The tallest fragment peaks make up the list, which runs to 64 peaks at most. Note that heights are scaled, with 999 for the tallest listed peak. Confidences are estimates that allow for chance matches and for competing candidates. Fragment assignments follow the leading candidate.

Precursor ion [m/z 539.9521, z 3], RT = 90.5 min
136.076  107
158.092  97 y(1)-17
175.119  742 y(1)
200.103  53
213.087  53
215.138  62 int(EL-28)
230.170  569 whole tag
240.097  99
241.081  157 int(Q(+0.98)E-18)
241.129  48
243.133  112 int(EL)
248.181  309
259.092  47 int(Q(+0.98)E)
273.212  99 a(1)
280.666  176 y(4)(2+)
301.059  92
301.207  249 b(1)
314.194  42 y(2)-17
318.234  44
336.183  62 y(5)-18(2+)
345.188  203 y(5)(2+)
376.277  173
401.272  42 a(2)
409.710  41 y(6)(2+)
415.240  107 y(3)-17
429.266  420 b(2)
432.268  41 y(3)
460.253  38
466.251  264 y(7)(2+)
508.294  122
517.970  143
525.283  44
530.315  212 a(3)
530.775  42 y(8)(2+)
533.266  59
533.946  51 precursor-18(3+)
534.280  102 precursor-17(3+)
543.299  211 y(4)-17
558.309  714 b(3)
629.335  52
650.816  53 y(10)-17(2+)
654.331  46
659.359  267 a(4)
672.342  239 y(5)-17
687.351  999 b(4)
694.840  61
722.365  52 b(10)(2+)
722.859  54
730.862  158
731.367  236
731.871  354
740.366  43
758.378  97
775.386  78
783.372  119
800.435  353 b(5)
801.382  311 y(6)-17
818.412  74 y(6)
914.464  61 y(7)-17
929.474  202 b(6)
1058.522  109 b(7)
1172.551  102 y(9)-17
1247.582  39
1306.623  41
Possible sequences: {"(+229.16)-AQQ(+0.98)ELEEQTRR": 0.99}
Molecular formula: C63[13C]4H113N20[15N]O25
Precursor mass error: +1.5 ppm
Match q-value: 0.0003
Protein match: Moesin (MSN, P26038)
Position in protein: 361-371

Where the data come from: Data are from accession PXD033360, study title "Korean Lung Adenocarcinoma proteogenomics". Material from Homo sapiens was analysed. Recorded for this sample: material: lung tissue; clinical group: never-smoker lung adenocarcinoma without EGFR or ALK alteration; extract: tryptic peptides, high-pH reversed-phase fraction, global proteome; fraction: 22. The enzyme used for digestion was trypsin. Instrument: Q Exactive (fragmentation by HCD).